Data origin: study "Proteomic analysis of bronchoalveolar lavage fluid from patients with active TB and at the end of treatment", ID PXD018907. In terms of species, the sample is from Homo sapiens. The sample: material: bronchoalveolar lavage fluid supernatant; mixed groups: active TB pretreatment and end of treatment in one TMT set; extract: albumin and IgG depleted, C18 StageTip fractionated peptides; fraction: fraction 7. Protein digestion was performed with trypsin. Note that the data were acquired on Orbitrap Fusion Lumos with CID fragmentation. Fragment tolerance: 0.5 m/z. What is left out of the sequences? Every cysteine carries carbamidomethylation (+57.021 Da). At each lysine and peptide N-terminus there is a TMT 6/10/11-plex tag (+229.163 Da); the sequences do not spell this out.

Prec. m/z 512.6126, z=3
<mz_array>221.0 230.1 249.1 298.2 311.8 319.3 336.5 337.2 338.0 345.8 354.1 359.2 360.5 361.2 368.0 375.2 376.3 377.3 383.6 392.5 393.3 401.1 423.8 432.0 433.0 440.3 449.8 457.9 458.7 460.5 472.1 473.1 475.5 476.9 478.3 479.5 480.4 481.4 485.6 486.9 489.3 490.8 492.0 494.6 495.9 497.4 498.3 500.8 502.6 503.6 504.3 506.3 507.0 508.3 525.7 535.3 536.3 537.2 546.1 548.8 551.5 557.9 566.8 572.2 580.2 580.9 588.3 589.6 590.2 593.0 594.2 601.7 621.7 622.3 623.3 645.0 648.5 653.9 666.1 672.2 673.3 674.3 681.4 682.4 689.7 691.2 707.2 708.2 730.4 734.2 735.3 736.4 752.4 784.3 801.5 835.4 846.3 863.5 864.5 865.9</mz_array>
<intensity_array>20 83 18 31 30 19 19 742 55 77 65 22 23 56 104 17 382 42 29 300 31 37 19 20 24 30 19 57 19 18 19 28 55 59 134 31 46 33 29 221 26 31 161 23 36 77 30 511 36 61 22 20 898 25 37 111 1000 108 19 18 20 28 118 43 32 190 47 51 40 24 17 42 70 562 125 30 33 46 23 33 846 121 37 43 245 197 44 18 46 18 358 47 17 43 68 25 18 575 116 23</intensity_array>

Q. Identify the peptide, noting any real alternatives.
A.
1. MFNIQHCK | 99%

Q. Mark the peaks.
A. y3++ 337.2, b1+ 361.2, y1+ 376.3, y1+ isotope 377.3, b6++ 500.8, b2+ 508.3, y2+ 536.3, y2+ isotope 537.2, b7++ 580.9, y7++ 588.3, b3+ 622.3, b3+ isotope 623.3, y3+ 673.3, y3+ isotope 674.3, b4+ 735.3, b4+ isotope 736.4, y4+ 801.5, b5+ 863.5, b5+ isotope 864.5

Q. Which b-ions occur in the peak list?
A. b1, b2, b3, b4, b5, b6 and b7.

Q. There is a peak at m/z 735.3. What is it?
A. The peak at m/z 735.3 is b4+: the first 4 residues (MFNI), charge 1+.

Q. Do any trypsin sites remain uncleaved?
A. None were missed.